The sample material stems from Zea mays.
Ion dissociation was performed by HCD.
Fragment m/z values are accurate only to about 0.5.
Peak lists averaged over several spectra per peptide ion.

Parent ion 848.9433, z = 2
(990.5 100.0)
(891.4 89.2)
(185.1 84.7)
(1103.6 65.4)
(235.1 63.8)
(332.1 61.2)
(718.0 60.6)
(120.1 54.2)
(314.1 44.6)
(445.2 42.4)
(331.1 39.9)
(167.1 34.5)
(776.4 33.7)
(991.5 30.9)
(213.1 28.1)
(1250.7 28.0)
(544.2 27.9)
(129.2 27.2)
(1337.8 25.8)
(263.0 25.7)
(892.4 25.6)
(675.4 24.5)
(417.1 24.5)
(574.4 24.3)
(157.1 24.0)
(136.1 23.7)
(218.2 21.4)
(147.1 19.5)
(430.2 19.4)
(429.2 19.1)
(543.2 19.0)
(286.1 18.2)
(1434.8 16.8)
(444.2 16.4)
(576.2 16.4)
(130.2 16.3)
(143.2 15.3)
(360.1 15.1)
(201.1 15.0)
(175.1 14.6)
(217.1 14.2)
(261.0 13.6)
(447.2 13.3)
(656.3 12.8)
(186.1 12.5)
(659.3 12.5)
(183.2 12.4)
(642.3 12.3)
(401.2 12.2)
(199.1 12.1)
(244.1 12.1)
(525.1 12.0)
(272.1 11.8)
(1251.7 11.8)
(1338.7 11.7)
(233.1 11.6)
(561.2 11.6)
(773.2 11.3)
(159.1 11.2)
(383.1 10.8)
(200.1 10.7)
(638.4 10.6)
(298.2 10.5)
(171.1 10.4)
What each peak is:
immonium F: 120.1
y1: 147.1
y2-NH3: 201.1
y2: 218.2
a2: 235.1
b2: 263.0
y3: 331.1
a3: 332.1
b3: 360.1
b4-H2O: 429.2
y4: 430.2
b4: 447.2
y6: 574.4
b5-H2O: 576.2
y7: 675.4
y14++: 718.0
y8: 776.4
y9: 891.4
y9 13C: 892.4
y10: 990.5
y10 13C: 991.5
y11: 1103.6
y12: 1250.7
y12 13C: 1251.7
y13: 1337.8
y13 13C: 1338.7
y14: 1434.8
Leading candidate: DFPSFLVDTTGSVLAK
Confidence: 99%
Modifications: none | Monoisotopic mass: 1695.8720 Da | Share of listed intensity explained: 57% | Residues the ladder does not order: D1-F2, G11-S12